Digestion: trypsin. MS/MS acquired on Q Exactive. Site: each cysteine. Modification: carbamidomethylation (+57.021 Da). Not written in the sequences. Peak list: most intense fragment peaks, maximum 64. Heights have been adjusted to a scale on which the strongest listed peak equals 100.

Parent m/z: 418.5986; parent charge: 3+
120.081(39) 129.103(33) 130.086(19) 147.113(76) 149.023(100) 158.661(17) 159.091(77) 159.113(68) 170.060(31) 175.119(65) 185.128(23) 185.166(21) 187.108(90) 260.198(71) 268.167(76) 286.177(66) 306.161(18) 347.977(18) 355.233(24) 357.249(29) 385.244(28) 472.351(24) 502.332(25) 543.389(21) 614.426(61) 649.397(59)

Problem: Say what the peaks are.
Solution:
- 129.10: y1-H2O
- 130.09: y1-NH3
- 147.11: y1
- 159.11: a2
- 185.13: int(AL)
- 187.11: b2
- 260.20: y2
- 268.17: b3-H2O
- 286.18: b3
- 355.23: int(AALV)
- 357.25: a4
- 385.24: b4
- 472.35: y4
- 543.39: y5
- 614.43: y6

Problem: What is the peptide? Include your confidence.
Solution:
  VSVVPSAAALVIK, 0.99

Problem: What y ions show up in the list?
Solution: y1, y2, y4, y5 and y6.

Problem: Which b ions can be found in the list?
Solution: b2, b3 and b4.

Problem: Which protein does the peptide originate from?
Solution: 60S ribosomal protein L12 (LOC101259021, K4DAA0), residues 72 to 84; number of other genes with the same peptide: 4.